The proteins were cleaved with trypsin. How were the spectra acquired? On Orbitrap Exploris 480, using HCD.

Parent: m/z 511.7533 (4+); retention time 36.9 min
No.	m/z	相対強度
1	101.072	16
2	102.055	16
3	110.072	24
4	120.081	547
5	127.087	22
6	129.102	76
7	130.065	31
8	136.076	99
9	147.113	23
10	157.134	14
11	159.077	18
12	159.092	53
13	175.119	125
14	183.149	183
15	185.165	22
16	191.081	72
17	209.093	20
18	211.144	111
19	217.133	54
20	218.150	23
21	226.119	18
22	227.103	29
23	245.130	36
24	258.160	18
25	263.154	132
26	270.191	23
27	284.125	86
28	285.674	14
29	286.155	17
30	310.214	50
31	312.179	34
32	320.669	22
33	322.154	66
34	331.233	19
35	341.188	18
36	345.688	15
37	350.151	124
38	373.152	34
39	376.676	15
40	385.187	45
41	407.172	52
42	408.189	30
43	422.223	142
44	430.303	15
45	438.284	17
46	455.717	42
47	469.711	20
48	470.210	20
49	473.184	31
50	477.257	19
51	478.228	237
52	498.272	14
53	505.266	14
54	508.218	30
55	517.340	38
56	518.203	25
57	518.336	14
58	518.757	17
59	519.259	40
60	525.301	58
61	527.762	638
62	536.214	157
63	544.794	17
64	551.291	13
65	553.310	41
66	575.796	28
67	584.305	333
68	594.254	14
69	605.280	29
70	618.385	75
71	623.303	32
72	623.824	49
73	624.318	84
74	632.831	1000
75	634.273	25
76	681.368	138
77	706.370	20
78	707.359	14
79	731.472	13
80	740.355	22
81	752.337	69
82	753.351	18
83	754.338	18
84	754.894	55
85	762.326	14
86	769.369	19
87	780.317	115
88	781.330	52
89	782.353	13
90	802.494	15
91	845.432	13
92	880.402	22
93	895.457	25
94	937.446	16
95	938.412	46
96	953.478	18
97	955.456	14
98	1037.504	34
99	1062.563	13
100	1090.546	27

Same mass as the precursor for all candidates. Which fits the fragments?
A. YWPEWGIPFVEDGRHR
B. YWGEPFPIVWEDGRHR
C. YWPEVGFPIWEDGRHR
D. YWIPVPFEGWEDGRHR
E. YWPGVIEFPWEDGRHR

Selected: B, YWGEPFPIVWEDGRHR.

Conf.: almost certain, 99%
Peaks accounted for: y_10(2+) at 632.831 | y_8(2+) at 527.762 | imm(F) at 120.081 | y_9(2+) at 584.305 | y_7(2+) at 478.228 | internal PI-CO at 183.149 | b_4 at 536.214 | y_10(3+) at 422.223 | y_4(2+) at 263.154 | y_1 at 175.119 | b_2 at 350.151 | internal PI at 211.144 | imm(Y) at 136.076 | internal GEP at 284.125 | y_10-NH3(2+) at 624.318 | y_6-NH3 at 752.337 | a_2 at 322.154 | y_4 at 525.301 | y_12(2+) at 754.894 | internal PF-CO at 217.133 | imm(W) at 159.092 | b_3 at 407.172 | internal PIV at 310.214 | y_10-H2O(2+) at 623.824 | y_6(2+) at 385.187 | internal PF at 245.130 | y_2 at 312.179 | internal WGE at 373.152 | y_5-NH3 at 623.303 | a_4 at 508.218 | internal EP at 227.103 | y_9-NH3(2+) at 575.796 | b_4-H2O at 518.203 | imm(H) at 110.072 | y_5(2+) at 320.669 | y_11(2+) at 706.370 | y_7-NH3(2+) iso1 at 470.210 | y_7-NH3(2+) at 469.711 | internal EP-H2O at 209.093 | y_6 at 769.369 | internal VW-CO at 258.160 | y_8-H2O(2+) at 518.757 | internal VW at 286.155 | y_7-H2O at 937.446 | imm(E) at 102.055 | y_6-NH3(2+) at 376.676 | y_7 at 955.456 | b_6-H2O at 762.326